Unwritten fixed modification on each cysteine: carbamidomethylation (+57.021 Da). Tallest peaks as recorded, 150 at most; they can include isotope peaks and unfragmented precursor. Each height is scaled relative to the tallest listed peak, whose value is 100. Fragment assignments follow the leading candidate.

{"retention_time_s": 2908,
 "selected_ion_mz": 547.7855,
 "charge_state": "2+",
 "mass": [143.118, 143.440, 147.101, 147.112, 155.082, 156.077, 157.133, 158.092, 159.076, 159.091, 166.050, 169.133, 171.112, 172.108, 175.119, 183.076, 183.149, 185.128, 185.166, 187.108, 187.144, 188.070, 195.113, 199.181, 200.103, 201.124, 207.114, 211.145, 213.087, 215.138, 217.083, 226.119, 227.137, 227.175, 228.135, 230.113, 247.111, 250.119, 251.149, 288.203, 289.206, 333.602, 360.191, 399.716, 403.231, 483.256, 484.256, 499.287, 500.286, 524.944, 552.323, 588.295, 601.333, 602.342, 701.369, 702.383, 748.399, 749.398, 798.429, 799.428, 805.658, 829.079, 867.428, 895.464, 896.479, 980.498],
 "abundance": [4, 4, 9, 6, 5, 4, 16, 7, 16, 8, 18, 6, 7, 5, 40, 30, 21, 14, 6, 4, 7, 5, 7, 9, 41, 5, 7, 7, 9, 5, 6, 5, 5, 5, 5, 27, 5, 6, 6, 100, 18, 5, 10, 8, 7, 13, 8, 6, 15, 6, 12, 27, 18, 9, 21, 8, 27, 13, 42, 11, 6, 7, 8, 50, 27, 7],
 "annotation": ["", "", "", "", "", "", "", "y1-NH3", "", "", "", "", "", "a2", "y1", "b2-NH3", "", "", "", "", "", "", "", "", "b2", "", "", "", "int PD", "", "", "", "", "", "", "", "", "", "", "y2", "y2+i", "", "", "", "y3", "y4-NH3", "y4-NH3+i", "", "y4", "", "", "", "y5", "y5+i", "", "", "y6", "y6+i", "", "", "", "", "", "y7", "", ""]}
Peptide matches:
1. AQFFTPDLR - very high
Modifications: none | Elemental formula: C51H75N13O14 | Mass error: +0.7 ppm | Bonds covered: 7 of 8 | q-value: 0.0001 | Protein: GYF domain-containing protein mpd2 (MMYC01_201709, A0A175WFF1) | Residues: 640-648

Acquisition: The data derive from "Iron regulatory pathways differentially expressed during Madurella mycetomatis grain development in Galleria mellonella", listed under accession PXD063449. The sample derives from Madurella mycetomatis. Sample details: strain: MM55; material: mycelia; treatment: iron limitation; time: 7 days; medium: iron-deplete yeast nitrogen base with glucose and glutamine, pH 6.5; extract: SDS lysate, FASP tryptic digest. Cleavage enzyme: trypsin. These are HCD spectra acquired on Q Exactive.